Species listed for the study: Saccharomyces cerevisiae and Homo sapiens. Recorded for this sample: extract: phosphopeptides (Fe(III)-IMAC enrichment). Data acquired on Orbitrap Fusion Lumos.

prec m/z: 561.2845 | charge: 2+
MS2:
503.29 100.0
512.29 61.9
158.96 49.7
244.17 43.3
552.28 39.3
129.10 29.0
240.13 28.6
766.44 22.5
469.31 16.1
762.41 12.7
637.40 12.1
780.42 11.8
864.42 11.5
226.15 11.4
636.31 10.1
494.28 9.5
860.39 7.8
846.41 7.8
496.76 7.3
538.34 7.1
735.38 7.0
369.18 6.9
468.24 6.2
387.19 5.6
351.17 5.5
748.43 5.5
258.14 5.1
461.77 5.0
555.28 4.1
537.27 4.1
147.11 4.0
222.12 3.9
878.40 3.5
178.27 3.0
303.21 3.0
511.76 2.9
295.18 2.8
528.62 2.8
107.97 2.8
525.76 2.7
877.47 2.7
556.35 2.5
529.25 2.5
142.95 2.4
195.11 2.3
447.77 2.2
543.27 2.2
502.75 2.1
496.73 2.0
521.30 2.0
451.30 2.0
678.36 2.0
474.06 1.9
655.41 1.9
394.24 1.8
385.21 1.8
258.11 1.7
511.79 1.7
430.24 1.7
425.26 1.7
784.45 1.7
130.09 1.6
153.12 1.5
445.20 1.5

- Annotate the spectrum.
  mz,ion
129.10,y1-H2O
130.09,y1-NH3
147.11,y1
226.15,y2-H2O
240.13,b2-H2O
244.17,y2
258.14,b2
369.18,b3-H2O
387.19,b3
447.77,y8-H3PO4++
451.30,y4-H2O
468.24,b4-H2O
469.31,y4
496.76,y8++
512.29,precursor-H3PO4++
538.34,y5-H3PO4
552.28,precursor-H2O++
555.28,b5-H3PO4
636.31,y5
637.40,y6-H3PO4
735.38,y6
766.44,y7-H3PO4
780.42,b7-H3PO4
846.41,y7-H2O
860.39,b7-H2O
864.42,y7
877.47,b8-H3PO4
878.40,b7

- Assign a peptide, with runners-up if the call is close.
  EKEVS[Phospho]PKPK [confident]

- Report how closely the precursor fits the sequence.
  Calc. m/z 561.2837, error +1.3 ppm.

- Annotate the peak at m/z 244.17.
  m/z 244.17 is labelled y2, which refers to the last 2 residues (PK), charge 1+.

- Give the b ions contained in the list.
  b2, b3 and b7.